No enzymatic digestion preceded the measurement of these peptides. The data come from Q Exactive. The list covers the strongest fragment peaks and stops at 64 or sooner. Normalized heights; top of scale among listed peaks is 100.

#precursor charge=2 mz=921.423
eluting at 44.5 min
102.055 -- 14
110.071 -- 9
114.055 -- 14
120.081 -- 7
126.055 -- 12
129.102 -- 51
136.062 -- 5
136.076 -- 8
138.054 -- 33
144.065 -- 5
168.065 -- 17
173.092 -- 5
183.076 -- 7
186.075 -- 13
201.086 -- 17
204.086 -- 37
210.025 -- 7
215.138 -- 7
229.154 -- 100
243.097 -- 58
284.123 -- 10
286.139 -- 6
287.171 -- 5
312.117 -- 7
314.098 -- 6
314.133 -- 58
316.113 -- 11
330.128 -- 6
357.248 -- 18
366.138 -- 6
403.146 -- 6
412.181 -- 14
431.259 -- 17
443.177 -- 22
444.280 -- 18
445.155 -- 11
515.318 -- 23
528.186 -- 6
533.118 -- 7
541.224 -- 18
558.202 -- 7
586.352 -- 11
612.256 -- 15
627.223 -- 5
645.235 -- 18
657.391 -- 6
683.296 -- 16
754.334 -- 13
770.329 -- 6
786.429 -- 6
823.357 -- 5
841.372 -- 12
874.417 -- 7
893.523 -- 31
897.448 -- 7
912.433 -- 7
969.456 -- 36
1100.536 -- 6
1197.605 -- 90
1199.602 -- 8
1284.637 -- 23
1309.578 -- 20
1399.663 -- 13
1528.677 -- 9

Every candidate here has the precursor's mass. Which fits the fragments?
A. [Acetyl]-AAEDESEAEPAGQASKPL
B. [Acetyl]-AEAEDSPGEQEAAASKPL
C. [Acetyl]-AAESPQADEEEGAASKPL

Pick B, [Acetyl]-AEAEDSPGEQEAAASKPL. A count of matched b and y ions gives 10 for A, 16 for B and 7 for C.

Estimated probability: 0.99
Identified fragments: y2 = 229.154, y12 = 1197.605, b2 = 243.097, b3 = 314.133, y13 = 1284.637, y5 = 515.318, b4 = 443.177, internal PGEQE = 541.224, y3 = 357.248, b6 = 645.235, y4 = 444.280, internal EA = 201.086, internal PGEQEA = 612.256, internal PGEQ = 412.181, b1 = 114.055, imm(E) = 102.055, y14 = 1399.663, internal AED = 316.113, y6 = 586.352, internal EAED = 445.155, internal PGE = 284.123, b5 = 558.202, internal EAE-H2O = 312.117, internal EA-H2O = 183.076, y7 = 657.391, internal AEDS = 403.146, a3 = 286.139, y8 = 786.429, internal EAE = 330.128, internal ASK = 287.171, internal EA-CO = 173.092, b6-H2O = 627.223